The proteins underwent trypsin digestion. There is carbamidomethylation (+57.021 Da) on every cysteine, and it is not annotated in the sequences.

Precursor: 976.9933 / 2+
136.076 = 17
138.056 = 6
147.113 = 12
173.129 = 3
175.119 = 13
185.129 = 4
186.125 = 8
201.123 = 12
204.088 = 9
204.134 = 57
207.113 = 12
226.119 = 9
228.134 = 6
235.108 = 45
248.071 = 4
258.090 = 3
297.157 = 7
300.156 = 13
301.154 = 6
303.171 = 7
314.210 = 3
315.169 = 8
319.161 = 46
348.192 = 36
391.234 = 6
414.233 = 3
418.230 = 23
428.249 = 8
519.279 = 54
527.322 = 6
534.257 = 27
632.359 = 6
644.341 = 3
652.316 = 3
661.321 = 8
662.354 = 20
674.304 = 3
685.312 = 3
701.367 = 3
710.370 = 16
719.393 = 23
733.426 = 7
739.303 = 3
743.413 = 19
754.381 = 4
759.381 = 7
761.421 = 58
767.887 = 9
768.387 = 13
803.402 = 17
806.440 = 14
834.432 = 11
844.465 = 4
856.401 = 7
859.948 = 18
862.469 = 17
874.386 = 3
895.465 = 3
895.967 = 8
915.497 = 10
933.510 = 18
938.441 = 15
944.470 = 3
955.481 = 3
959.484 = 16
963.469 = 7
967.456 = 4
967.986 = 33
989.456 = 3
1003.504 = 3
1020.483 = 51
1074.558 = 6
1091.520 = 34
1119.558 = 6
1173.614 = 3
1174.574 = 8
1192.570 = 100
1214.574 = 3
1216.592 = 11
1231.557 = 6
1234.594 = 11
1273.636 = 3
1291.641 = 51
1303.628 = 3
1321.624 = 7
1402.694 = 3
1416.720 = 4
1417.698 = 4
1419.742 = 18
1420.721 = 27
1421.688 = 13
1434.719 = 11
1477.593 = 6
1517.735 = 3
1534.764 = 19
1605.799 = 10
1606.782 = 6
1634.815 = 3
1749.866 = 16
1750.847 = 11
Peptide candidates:
#1 YALADKVTAGEDSITVDGK (confidence 0.99)
Molecular formula: C84H137N21O32; Calculated monoisotopic mass: 1951.9739 Da; Precursor mass error: -0.9 ppm; Bond coverage: 18 of 18; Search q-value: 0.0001
Ion assignments:
ion	m/z
immonium Y	136.076
y1	147.113
VT-CO internal	173.129
AL internal	185.129
y2-H2O	186.125
VT internal	201.123
y2	204.134
a2	207.113
b2	235.108
LAD internal	300.156
y3-H2O	301.154
ITV internal	314.210
ADK internal	315.169
y3	319.161
b3	348.192
ADKV internal	414.233
y4	418.230
LADK internal	428.249
y5	519.279
b5	534.257
y6	632.359
b6-H2O	644.341
b13-H2O++	652.316
b13++	661.321
b6	662.354
y14-H2O++	701.367
y14++	710.370
y7	719.393
a7	733.426
b7-H2O	743.413
b15-H2O++	759.381
b7	761.421
y15++	767.887
b15++	768.387
y16++	803.402
y8	834.432
b8-H2O	844.465
y17++	859.948
b8	862.469
y18++	895.465
b9-H2O	915.497
b9	933.510
y9	963.469
precursor-H2O++	967.986
y10	1020.483
y11	1091.520
b11	1119.558
y12-H2O	1174.574
y12	1192.570
b12-H2O	1216.592
b12	1234.594
y13-H2O	1273.636
y13	1291.641
b13-H2O	1303.628
b13	1321.624
y14-NH3	1402.694
b14-H2O	1416.720
b14-NH3	1417.698
y14	1419.742
b14	1434.719
b15-H2O	1517.735
y15	1534.764
y16	1605.799
b16	1634.815
b17	1749.866